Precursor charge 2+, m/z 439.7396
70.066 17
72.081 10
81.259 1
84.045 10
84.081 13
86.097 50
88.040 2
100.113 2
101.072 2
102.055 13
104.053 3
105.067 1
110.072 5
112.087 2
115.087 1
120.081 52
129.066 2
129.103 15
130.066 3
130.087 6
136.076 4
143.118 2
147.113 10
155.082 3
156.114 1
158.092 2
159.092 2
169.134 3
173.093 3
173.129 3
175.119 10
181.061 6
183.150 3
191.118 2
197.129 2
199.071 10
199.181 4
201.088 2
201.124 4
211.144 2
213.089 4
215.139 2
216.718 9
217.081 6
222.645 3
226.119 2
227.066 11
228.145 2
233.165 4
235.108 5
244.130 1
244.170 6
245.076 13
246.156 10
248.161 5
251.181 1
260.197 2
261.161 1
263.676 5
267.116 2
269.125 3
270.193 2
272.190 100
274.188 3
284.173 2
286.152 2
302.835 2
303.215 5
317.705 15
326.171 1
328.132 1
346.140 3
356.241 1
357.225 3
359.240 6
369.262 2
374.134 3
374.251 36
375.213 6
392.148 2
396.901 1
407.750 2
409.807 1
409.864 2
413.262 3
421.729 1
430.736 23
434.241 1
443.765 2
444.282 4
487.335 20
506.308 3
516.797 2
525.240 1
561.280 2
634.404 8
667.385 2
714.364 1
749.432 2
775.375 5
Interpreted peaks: 147.113 [y1] | 303.215 [y2] | 374.251 [y3] | 487.335 [y4] | 244.170 [y4 2+] | 634.404 [y5] | 317.705 [y5 2+] | 749.432 [y6] | 245.076 [b2] | 392.148 [b3] | 129.103 [y1-H2O] | 130.087 [y1-NH3] | 356.241 [y3-H2O] | 357.225 [y3-NH3] | 227.066 [b2-H2O] | 374.134 [b3-H2O] | 714.364 [b6-H2O] | 102.055 [a1] | 217.081 [a2] | 430.736 [p-H2O 2+] | 228.145 [internal AR] | 233.165 [internal FL-CO] | 261.161 [internal FL] | 84.045 [imm(E-H2O)] | 84.081 [imm(K-NH3)] | 86.097 [imm(L/I)] | 88.040 [imm(D)] | 112.087 [imm(R-NH3)] | 120.081 [imm(F)]
Interpretation: EDFLARK - 99%
Molecular formula: C39H63N11O12; Bonds covered: 6 of 6; Source protein: 2-oxoglutarate dehydrogenase-like, mitochondrial (Ogdhl, E9Q7L0); Taxon: Mus musculus; Residues whose order the peaks leave open: none

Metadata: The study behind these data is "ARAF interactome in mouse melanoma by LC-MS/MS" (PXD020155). Biological source: Mus musculus. NP40 lysis; anti-ARAF immunoprecipitation with protein-A magnetic beads; on-bead trypsin/LysC digestion; C18 StageTip desalting; nanoLC on a 50 cm C18 column; Q Exactive HF-X, data-dependent top-20 HCD, label-free. Recorded for this sample: strain: NRAS-mutated mouse melanoma cells; material: cultured melanoma cells; medium: HAM F-12 with 10% fetal bovine serum; extract: anti-ARAF immunoprecipitation, on-bead tryptic digest. Digestion was done with trypsin. The spectra come from Q Exactive HF-X, and fragmentation was by HCD.